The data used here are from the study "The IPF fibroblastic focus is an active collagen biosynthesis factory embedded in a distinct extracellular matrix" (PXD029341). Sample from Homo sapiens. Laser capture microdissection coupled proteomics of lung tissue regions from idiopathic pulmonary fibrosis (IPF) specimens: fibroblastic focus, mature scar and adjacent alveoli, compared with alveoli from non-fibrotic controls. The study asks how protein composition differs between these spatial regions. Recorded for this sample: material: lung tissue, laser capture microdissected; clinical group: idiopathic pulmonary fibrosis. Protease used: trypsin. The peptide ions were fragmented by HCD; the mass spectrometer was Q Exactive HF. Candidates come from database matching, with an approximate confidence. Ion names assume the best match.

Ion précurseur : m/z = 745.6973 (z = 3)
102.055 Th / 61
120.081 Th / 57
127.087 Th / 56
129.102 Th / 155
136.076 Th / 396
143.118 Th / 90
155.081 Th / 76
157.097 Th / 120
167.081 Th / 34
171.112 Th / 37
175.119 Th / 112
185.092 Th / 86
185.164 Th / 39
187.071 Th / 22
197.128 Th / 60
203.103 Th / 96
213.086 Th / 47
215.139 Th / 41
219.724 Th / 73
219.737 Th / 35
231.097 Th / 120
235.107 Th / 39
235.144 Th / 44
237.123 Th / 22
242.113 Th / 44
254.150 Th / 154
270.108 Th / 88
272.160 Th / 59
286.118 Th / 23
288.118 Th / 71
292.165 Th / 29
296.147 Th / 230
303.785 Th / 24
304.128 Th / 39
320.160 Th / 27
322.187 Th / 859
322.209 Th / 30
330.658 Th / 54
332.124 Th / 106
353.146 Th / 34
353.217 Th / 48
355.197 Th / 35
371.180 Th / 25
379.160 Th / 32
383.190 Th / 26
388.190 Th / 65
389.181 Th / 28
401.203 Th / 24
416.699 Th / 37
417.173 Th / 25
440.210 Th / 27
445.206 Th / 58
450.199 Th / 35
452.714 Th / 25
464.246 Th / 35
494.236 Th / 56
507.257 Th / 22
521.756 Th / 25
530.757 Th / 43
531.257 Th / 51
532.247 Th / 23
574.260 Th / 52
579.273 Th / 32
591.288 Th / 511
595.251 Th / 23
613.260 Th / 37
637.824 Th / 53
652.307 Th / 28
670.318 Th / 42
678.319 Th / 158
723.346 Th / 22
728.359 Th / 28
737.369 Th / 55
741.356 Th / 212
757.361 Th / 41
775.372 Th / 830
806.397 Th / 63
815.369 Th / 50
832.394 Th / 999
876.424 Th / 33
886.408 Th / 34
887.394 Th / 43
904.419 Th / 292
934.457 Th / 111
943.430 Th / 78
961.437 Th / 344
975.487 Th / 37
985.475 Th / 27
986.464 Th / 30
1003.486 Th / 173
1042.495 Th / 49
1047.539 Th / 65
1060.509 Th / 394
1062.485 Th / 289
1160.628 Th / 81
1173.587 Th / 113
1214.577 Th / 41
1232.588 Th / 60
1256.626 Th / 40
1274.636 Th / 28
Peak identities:
  175.119 y1+ +R
  322.187 y2+ +F
  494.236 y4+ +GD
  591.288 y5+ +P
  296.147 y5++
  678.319 y6+ +S
  775.372 y7+ +P
  388.190 y7++
  832.394 y8+ +G
  416.699 y8++
  961.437 y9+ +E
  1062.485 y10+ +T
  1232.588 y12+ +GL
  292.165 b2+ +KY
  507.257 b4+ +NT
  670.318 b5+ +Y
  741.356 b6+ +A
  371.180 b6++
  904.419 b7+ +Y
  452.714 b7++
  1003.486 b8+ +V
  1060.509 b9+ +G
  530.757 b9++
  1173.587 b10+ +L
  1274.636 b11+ +T
  637.824 b11++
  574.260 y5-NH3+
  330.658 y6-H2O++
  757.361 y7-H2O+
  815.369 y8-NH3+
  943.430 y9-H2O+
  1214.577 y12-H2O+
  389.181 b3-NH3+
  652.307 b5-H2O+
  723.346 b6-H2O+
  886.408 b7-H2O+
  887.394 b7-NH3+
  985.475 b8-H2O+
  986.464 b8-NH3+
  1042.495 b9-H2O+
  521.756 b9-H2O++
  1256.626 b11-H2O+
  876.424 a7+
  975.487 a8+
  127.087 GP-CO internal
  129.102 VG-CO internal
  143.118 GL-CO internal
  155.081 GP internal
  157.097 VG internal
  167.081 PS-H2O internal
  171.112 GL internal
  185.092 PS internal
  187.071 EG internal
  197.128 LT-H2O internal
  203.103 TE-CO internal
  213.086 TE-H2O internal
  215.139 LT internal
  231.097 TE internal
  235.107 YA internal
  242.113 GPS internal
  254.150 GLT-H2O internal
  270.108 PGD internal
  272.160 GLT internal
  288.118 TEG internal
  320.160 YVG internal
  379.160 YNT internal
  401.203 GLTE internal
  417.173 PGDF internal
  450.199 NTYA internal
  102.055 imm. E
  120.081 imm. F
  136.076 imm. Y
  531.257 b9++ iso1
What it could be:
1. KYNTYAYVGLTEGPSPGDFR | 99%
Molecular formula: C102H147N25O32
Mass error: +2.5 ppm
Matched intensity: 88%
Cleavages seen: 16 of 19
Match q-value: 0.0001
Neutral mass: 2234.070 Da